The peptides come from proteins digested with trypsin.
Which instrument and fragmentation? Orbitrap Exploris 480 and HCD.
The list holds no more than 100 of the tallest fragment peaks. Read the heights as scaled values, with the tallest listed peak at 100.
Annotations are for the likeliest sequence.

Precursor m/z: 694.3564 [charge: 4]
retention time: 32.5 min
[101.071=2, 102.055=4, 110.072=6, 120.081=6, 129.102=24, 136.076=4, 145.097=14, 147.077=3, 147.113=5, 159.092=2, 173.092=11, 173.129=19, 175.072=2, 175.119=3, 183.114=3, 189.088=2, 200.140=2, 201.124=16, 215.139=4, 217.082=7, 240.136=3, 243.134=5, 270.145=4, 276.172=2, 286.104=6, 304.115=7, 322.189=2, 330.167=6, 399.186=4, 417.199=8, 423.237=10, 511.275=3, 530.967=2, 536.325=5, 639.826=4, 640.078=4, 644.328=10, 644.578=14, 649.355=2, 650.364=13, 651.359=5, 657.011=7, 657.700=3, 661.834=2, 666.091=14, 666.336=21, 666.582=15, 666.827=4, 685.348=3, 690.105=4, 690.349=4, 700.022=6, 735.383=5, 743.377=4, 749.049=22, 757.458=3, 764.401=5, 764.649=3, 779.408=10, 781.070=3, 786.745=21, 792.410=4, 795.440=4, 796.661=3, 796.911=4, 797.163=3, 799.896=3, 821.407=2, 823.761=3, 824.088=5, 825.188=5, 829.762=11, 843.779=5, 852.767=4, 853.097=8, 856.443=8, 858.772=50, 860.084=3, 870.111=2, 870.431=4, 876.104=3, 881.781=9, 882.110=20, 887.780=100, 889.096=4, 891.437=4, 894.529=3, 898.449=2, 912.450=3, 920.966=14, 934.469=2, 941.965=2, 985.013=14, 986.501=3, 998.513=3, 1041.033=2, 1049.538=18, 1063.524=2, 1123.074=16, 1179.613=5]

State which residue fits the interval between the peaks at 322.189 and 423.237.
The separation is 101.048, consistent with threonine (T) at residue mass 101.048.

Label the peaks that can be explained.
175.119 = y1 +R, 322.189 = y2 +F, 423.237 = y3 +T, 536.325 = y4 +I, 650.364 = y5 +N, 779.408 = y6 +E, 511.275 = y8^2+ +NK, 735.383 = y11^2+ +RYE, 799.896 = y12^2+ +E, 856.443 = y13^2+ +I, 920.966 = y14^2+ +E, 985.013 = y15^2+ +K, 657.011 = y15^3+, 1049.538 = y16^2+ +E, 700.022 = y16^3+, 1123.074 = y17^2+ +F, 749.049 = y17^3+, 1179.613 = y18^2+ +L, 786.745 = y18^3+, 829.762 = y19^3+ +E, 858.772 = y20^3+ +S, 887.780 = y21^3+ +S, 666.091 = y21^4+, 201.124 = b2 +IS, 417.199 = b4 +SE, 1063.524 = b9, 934.469 = b15^2+, 998.513 = b16^2+ +K, 912.450 = y14-17^2+, 1041.033 = y16-17^2+, 183.114 = b2-18, 270.145 = b3-18, 399.186 = b4-18, 644.328 = b11-18^2+, 173.129 = a2, 690.105 = p-17^4+, 147.077 = internal SS-28, 175.072 = internal SS, 189.088 = internal SE-28, 215.139 = internal IT, 217.082 = internal SE, 243.134 = internal EL, 286.104 = internal SSE-18, 304.115 = internal SSE, 330.167 = internal SEL, 102.055 = immonium E, 120.081 = immonium F, 136.076 = immonium Y, 666.336 = y21^4+ 13C, 666.582 = y21^4+ 13C2, 666.827 = y21^4+ 13C3

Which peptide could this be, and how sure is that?
ISSELFEKEIERYENKENITFR, very high